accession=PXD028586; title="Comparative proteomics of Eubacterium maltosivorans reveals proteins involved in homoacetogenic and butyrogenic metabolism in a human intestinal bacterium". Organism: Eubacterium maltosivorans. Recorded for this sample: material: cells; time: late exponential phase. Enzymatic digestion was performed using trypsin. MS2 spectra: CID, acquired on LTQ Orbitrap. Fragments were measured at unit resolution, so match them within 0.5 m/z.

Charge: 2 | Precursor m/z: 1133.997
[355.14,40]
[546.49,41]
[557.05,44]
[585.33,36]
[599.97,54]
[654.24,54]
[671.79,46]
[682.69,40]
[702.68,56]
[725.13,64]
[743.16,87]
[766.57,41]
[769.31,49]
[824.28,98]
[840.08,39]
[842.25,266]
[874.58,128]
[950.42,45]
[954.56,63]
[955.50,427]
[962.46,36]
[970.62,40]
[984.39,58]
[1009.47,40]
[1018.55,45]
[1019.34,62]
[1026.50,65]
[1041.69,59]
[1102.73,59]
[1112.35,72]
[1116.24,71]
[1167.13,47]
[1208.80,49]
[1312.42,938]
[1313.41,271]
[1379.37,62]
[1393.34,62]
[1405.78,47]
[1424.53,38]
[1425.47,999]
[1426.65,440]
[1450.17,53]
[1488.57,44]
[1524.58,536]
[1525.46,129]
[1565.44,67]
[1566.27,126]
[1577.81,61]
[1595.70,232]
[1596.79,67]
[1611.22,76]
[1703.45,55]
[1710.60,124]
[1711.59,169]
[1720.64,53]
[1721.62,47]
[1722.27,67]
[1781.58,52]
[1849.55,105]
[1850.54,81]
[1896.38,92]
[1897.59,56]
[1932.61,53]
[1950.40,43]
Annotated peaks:
m/z 557.05: b6+
m/z 654.24: b7-H2O+
m/z 725.13: b8-H2O+
m/z 743.16: b8+
m/z 824.28: b9-H2O+
m/z 842.25: b9+
m/z 955.50: b10+
m/z 1112.35: b11-NH3+
m/z 1312.42: y12+
m/z 1313.41: y12+ 13C
m/z 1425.47: y13+
m/z 1426.65: y13+ 13C
m/z 1524.58: y14+
m/z 1525.46: y14+ 13C
m/z 1595.70: y15+
m/z 1596.79: y15+ 13C
m/z 1710.60: y16+
m/z 1781.58: y17+
m/z 1849.55: b18+
m/z 1850.54: b18+ 13C
Candidate peptides:
#1 GELADADAVLC[Propionamide]M[Oxidation]AC[Propionamide]GDGVQTVA (85%)
PTMs: propionamide on C11, oxidation on M12 and propionamide on C14 | Molecular formula: C91H151N25O36S3 | Calculated mass: 2265.9916 Da | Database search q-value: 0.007 | From protein: 5,10-methylenetetrahydrofolate reductase (CPZ25_011930, A0A4P9C970) | Position in protein: 80-101 | Specificity: one end was not made by the enzyme